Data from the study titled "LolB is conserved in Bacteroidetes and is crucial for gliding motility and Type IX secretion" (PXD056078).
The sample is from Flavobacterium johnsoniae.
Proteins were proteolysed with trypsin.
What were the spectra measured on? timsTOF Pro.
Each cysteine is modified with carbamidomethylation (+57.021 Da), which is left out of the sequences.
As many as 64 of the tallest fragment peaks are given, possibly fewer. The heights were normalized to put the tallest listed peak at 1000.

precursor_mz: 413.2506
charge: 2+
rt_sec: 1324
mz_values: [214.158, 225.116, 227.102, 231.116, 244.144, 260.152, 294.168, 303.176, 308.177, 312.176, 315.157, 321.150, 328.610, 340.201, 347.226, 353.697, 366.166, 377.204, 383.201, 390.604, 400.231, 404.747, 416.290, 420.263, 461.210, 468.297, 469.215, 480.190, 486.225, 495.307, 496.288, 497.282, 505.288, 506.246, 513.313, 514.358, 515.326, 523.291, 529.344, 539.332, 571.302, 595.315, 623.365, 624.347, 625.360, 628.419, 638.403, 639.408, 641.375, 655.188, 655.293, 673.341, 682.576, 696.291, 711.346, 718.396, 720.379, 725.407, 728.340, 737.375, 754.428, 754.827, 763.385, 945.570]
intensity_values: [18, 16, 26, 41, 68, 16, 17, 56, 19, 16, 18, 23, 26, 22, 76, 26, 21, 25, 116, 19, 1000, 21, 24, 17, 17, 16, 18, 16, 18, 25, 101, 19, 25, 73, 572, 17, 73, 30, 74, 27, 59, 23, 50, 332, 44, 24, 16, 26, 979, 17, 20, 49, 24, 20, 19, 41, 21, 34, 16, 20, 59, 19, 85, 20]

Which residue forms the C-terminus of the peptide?
Arginine (R)

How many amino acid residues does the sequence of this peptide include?
Residue count: 7.

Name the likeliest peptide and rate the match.
ALQIPQR
Confidence: 99%

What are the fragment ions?
y2 303.176 | y3-NH3 383.201 | y3 400.231 | y4-H2O 495.307 | y4-NH3 496.288 | y4 513.313 | y5-NH3 624.347 | y5 641.375

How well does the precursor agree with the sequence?
m/z calculated: 413.2507. Resulting error: -0.2 ppm.

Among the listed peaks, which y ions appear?
y2, y3, y4 and y5.

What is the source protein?
SusD family protein (SAMN05444388_11092, A0A1M5SQE6), residues 475 to 481.

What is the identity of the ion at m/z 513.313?
It is y4 at m/z 513.313: the last 4 residues (IPQR), charge 1+.